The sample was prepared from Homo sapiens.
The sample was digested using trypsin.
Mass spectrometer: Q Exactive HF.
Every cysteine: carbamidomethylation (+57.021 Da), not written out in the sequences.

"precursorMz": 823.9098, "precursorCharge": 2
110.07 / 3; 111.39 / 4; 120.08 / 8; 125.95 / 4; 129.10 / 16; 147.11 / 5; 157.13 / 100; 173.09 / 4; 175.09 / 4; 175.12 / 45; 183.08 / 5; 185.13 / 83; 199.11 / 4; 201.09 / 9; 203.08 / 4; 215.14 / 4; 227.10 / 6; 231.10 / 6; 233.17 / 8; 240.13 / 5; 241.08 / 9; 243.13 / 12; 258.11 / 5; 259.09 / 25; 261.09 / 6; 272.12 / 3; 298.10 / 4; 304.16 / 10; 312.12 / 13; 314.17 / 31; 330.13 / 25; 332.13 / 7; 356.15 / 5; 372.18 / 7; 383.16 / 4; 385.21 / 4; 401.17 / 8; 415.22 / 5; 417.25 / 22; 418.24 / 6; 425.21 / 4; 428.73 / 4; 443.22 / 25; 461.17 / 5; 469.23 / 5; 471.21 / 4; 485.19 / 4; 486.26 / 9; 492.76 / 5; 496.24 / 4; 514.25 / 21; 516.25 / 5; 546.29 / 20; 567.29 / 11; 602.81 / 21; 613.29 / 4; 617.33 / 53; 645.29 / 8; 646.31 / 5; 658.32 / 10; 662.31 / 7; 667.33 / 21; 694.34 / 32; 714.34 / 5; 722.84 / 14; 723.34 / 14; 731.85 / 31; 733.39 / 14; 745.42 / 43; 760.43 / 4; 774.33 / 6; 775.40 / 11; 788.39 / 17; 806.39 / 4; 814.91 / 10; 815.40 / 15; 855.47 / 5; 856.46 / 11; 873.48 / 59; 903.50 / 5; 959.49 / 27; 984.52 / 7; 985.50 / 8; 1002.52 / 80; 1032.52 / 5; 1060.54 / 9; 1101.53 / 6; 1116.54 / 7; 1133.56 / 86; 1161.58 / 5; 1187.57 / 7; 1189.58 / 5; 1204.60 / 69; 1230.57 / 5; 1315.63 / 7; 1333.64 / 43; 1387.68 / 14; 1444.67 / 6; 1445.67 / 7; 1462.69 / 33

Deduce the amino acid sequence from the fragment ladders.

For the precursor at m/z 823.9098 in charge state 2+, the neutral mass is 1645.805 Da.

From the C-terminus, the y series, with water plus one proton (19.018) as its origin:
y1 175.12: +156.10 = R
y2 304.16: +129.04 = E
y3 417.25: +113.09 = L/I
y4 546.29: +129.04 = E
y5 617.33: +71.04 = A
y6 745.42: +128.09 = K
y7 873.48: +128.06 = Q
y8 1002.52: +129.04 = E
y9 1133.56: +131.04 = M
y10 1204.60: +71.04 = A
y11 1333.64: +129.04 = E
y12 1462.69: +129.05 = E
Mass difference, last y ion to MH+: 184.12 = a gap (could be A + L/I, in either order)

b ladder as read from the N-terminus, with a proton (1.007) as the base:
b2 185.13: +184.12 = a gap (could be A + L/I, in either order)
b3 314.17: +129.04 = E
b4 443.22: +129.05 = E
b5 514.25: +71.03 = A
b6 645.29: +131.04 = M
b7 774.33: +129.04 = E
b? 1101.53: +327.20 = a gap (residues unknown)
b? 1230.57: +129.04 = E
MH+ - H2O - last b ion: 398.23 = a gap (residues unknown)

These steps get as far as [184.12]EEAMEQKAELER, leaving the gaps open. Mass does not tell L from I, so L stands for either.

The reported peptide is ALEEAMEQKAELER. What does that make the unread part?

AL accounts for the 184.12 gap (calc. 184.121).
Peptide mass: 1645.798 Da (calculated).

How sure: 0.99
Peak annotations:
a2	157.13
internal EA-CO	173.09
internal AM-CO	175.09
y1	175.12
internal EA-H2O	183.08
b2	185.13
internal EA	201.09
internal AM	203.08
internal LE-CO	215.14
internal EE-CO	231.10
internal EE-H2O	241.08
internal LE	243.13
internal EQ	258.11
internal EE	259.09
internal ME	261.09
y2	304.16
internal EEA-H2O	312.12
b3	314.17
internal EEA	330.13
internal EAM	332.13
internal LEE	372.18
a4	415.22
y3	417.25
b4-H2O	425.21
y7-NH3++	428.73
b4	443.22
internal EEAM	461.17
a5	486.26
y8-H2O++	492.76
b5-H2O	496.24
b5	514.25
y4	546.29
y9++	567.29
y10++	602.81
y5	617.33
b6	645.29
y11-H2O++	658.32
y11++	667.33
y12-H2O++	722.84
y12-H2O++ M+1	723.34
y12++	731.85
y6	745.42
b7	774.33
y13++	788.39
p-H2O++	814.91
p-H2O++ M+1	815.40
y7-H2O	855.47
y7-NH3	856.46
y7	873.48
y8-H2O	984.52
y8-NH3	985.50
y8	1002.52
b10	1101.53
y9-NH3	1116.54
y9	1133.56
y10-NH3	1187.57
y10	1204.60
b11	1230.57
y11-H2O	1315.63
y11	1333.64
y12-H2O	1444.67
y12-NH3	1445.67
y12	1462.69